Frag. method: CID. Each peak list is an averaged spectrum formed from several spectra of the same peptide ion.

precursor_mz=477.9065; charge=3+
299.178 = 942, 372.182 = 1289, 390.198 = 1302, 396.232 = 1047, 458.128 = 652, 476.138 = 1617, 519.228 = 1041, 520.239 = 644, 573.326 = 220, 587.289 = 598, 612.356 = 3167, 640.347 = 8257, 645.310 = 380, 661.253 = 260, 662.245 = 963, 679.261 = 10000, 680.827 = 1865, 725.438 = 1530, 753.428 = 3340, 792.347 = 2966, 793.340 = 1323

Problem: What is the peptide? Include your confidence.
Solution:
1) AARPPFLC[Carbamidomethyl]EADGK (confidence 0.99)

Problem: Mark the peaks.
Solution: b3 at 299.178 | y4-H2O at 372.182 | y4 at 390.198 | b4 at 396.232 | int(C[Carbamidomethyl]EAD) at 476.138 | y5 at 519.228 | y5 iso1 at 520.239 | a6 at 612.356 | b6 at 640.347 | y11^2+ at 645.310 | y6-H2O at 661.253 | y6 at 679.261 | y12^2+ at 680.827 | a7 at 725.438 | b7 at 753.428 | y7 at 792.347 | y7 iso1 at 793.340

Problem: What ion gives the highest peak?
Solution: m/z 679.261 represents y6, namely the last 6 residues (CEADGK), charge 1+.

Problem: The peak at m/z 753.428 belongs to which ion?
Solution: m/z: 753.428 | Ion: b7 | Description: the first 7 residues (AARPPFL), charge 1+

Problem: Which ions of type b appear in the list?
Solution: b3, b4, b6 and b7.

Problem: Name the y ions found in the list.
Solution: y4, y5, y6, y7, y11 and y12.